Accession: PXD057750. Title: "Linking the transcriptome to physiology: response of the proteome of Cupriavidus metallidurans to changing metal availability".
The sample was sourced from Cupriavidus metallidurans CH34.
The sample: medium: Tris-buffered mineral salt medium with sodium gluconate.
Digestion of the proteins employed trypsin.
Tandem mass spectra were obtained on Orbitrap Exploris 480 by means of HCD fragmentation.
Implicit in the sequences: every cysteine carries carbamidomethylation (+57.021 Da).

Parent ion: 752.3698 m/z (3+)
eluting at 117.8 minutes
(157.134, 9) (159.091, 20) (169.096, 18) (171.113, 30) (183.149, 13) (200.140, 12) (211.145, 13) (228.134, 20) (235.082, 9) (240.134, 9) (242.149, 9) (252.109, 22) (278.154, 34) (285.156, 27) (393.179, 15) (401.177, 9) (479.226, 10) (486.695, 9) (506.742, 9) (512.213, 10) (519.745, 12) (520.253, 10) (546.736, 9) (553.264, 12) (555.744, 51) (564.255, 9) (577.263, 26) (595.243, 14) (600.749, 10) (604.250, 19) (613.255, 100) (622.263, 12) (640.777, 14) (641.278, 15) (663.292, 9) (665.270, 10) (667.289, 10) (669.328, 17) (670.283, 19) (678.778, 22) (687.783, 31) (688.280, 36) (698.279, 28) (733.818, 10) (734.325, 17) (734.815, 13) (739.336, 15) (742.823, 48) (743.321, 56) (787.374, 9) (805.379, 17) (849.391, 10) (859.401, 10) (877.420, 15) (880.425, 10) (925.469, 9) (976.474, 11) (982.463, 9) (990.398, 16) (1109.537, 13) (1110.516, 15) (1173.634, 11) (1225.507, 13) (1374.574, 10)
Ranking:
#1 [Gln->pyro-Glu]-QLHGLNSSGVAPAAWNPDYFK: tentative, 60%
#2 another sequence or form: tentative, 40%
What each peak is: imm(W) (159.091), y5+ (669.328), y15++ (805.379), b9+ (877.420), b10+ (976.474), b9-H2O+ (859.401)